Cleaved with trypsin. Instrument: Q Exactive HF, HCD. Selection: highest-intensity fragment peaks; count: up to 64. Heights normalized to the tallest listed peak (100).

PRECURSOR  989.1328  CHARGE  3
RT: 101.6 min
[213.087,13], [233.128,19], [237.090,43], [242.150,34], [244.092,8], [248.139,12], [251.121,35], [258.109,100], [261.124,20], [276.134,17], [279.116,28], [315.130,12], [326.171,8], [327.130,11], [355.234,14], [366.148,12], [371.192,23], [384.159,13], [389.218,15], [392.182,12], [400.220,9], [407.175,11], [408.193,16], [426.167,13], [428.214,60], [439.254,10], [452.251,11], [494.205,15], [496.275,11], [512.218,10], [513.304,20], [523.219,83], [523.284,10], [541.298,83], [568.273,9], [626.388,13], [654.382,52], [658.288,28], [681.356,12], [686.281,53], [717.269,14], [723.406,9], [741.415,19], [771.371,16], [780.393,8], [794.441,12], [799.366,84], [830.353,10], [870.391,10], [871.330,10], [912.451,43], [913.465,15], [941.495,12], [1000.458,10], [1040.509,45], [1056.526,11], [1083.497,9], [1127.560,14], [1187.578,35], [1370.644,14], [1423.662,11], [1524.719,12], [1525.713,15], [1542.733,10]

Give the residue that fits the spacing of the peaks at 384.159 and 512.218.
gap=128.059; residue=glutamine (Q); residue mass=128.059

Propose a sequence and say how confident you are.
DAALGLLSAEDANETAPYFDYIIQFMS (0.99)

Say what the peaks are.
b3+ 258.109, int PYFDYI 799.366, int PYFD 523.219, b6+ 541.298, b5+ 428.214, int PYFDY 686.281, b7+ 654.382, y2+ 237.090, int ALG 242.150, b4+ 371.192, a6+ 513.304, b8+ 741.415, int PYF 408.193, y4-H2O+ 494.205, int IQF 389.218, b16-NH3+ 1525.713, b14+ 1370.644, int IIQ 355.234, b12+ 1127.560, y3+ 384.159, int YFD 426.167, a7+ 626.388, int ANE 315.130, b16-H2O+ 1524.719, b9-H2O+ 794.441, int DYI 392.182, y3-H2O+ 366.148, b10+ 941.495, int QFM 407.175, b11+ 1056.526, y11+ 1423.662, b6-H2O+ 523.284, b16+ 1542.733, y4+ 512.218, a5+ 400.220, b8-H2O+ 723.406

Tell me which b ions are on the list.
b3, b4, b5, b6, b7, b8, b10, b11, b12, b14 and b16.

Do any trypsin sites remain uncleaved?
None present.

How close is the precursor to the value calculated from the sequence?
From the calculated m/z, 989.1319, an error of +0.9 ppm follows.